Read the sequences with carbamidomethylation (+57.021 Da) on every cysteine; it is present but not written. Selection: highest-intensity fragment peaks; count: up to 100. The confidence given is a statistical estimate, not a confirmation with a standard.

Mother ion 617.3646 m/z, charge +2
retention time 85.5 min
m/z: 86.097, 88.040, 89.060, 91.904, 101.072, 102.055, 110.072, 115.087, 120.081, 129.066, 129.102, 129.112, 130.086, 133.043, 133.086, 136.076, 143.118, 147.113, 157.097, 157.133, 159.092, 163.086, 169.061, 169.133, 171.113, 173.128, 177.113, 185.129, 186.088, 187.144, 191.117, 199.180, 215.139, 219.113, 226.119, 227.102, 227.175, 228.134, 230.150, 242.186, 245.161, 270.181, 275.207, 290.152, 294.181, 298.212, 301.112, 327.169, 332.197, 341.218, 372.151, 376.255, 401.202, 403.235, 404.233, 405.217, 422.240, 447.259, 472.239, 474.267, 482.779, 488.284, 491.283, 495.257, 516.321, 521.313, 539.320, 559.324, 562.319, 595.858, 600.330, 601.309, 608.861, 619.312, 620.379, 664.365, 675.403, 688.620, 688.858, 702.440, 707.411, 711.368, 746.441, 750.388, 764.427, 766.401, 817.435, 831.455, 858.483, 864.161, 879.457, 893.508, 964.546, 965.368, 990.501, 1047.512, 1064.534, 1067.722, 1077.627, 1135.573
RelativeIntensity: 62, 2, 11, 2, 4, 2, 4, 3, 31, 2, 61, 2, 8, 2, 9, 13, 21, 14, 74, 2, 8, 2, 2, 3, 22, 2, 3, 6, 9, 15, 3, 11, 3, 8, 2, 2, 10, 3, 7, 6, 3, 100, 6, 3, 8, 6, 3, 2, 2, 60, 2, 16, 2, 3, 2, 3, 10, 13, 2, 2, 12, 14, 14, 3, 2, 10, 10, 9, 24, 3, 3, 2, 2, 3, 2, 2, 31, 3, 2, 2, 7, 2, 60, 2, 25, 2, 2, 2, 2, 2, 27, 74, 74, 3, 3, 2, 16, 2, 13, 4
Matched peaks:
y_1+ 147.113
y_2+ 275.207
y_3+ 376.255
y_4+ 491.283
y_5+ 562.319
y_6+ 675.403
y_7+ 746.441
y_8+ 893.508
y_8++ 447.259
y_9+ 964.546
y_9++ 482.779
y_10+ 1077.627
y_10++ 539.320
b_1+ 157.097
b_2+ 270.181
b_3+ 341.218
b_4+ 488.284
b_5+ 559.324
y_1-NH3+ 130.086
y_9-NH3++ 474.267
a_1+ 129.102
a_2+ 242.186
int. LA-CO 157.133
int. LA 185.129
int. AF-CO 191.117
int. AF 219.113
int. TK 230.150
int. AFA 290.152
int. LAF 332.197
int. LADT 401.202
int. LAFA 403.235
Imm-L/I 86.097
Imm-D 88.040
Imm-F 120.081
Leading candidate: (carb)-LLAFALADTKK
Conf.: high
Other contenders: nothing close
Modified residues: carbamylation on the N-terminus
Formula: C57H96N14O16
Share of listed intensity explained: 70%
Bonds covered: 10 of 10
Organism: Homo sapiens
Precursor neutral mass: 1232.715 Da
Stretches of unproven order: none

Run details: Sample from Homo sapiens. Proteolysis: trypsin. The spectra were recorded with HCD fragmentation.